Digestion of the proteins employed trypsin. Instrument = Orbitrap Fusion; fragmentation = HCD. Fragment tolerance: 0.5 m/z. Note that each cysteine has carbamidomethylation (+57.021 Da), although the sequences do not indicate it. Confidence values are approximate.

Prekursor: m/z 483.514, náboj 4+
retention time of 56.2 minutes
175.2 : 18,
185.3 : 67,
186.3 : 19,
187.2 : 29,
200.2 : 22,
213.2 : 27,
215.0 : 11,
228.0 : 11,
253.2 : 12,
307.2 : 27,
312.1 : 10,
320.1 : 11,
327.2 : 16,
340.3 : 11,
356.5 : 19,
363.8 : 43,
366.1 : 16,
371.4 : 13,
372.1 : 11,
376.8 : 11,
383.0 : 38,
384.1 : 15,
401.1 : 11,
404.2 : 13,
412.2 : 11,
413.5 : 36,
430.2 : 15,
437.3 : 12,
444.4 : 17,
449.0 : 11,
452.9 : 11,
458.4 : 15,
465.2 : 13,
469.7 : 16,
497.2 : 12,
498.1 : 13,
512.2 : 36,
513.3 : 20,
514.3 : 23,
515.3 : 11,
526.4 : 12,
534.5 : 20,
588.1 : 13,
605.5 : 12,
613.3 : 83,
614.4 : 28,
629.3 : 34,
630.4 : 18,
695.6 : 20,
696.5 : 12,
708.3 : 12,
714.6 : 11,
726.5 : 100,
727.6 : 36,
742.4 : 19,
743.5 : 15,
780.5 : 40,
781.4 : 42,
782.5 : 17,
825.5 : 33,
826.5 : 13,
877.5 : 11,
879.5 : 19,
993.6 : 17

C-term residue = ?
Arginine (R).

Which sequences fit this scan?
- VIDHLSDVNLVLTEHAR | 99%

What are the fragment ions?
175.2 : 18 [y1],
185.3 : 67 [a2],
186.3 : 19 [n/a],
187.2 : 29 [n/a],
200.2 : 22 [n/a],
213.2 : 27 [b2],
215.0 : 11 [n/a],
228.0 : 11 [n/a],
253.2 : 12 [n/a],
307.2 : 27 [y5++],
312.1 : 10 [n/a],
320.1 : 11 [n/a],
327.2 : 16 [n/a],
340.3 : 11 [n/a],
356.5 : 19 [n/a],
363.8 : 43 [y6++],
366.1 : 16 [n/a],
371.4 : 13 [n/a],
372.1 : 11 [n/a],
376.8 : 11 [n/a],
383.0 : 38 [y3],
384.1 : 15 [n/a],
401.1 : 11 [n/a],
404.2 : 13 [n/a],
412.2 : 11 [n/a],
413.5 : 36 [y7++],
430.2 : 15 [n/a],
437.3 : 12 [a4],
444.4 : 17 [n/a],
449.0 : 11 [n/a],
452.9 : 11 [n/a],
458.4 : 15 [n/a],
465.2 : 13 [b4],
469.7 : 16 [n/a],
497.2 : 12 [n/a],
498.1 : 13 [n/a],
512.2 : 36 [y4],
513.3 : 20 [n/a],
514.3 : 23 [n/a],
515.3 : 11 [n/a],
526.4 : 12 [n/a],
534.5 : 20 [n/a],
588.1 : 13 [n/a],
605.5 : 12 [n/a],
613.3 : 83 [y5],
614.4 : 28 [y5 M+1],
629.3 : 34 [n/a],
630.4 : 18 [n/a],
695.6 : 20 [n/a],
696.5 : 12 [n/a],
708.3 : 12 [n/a],
714.6 : 11 [n/a],
726.5 : 100 [y6],
727.6 : 36 [y6 M+1],
742.4 : 19 [n/a],
743.5 : 15 [n/a],
780.5 : 40 [b7],
781.4 : 42 [n/a],
782.5 : 17 [n/a],
825.5 : 33 [y7],
826.5 : 13 [y7 M+1],
877.5 : 11 [n/a],
879.5 : 19 [n/a],
993.6 : 17 [b9]

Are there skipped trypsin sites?
None were missed.

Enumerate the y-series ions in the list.
y1, y3, y4, y5, y6 and y7.

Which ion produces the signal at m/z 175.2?
The peak at m/z 175.2 is y1: the last residue (R), charge 1+.

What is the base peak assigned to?
m/z 726.5 is identified as y6, representing the last 6 residues (LTEHAR), charge 1+.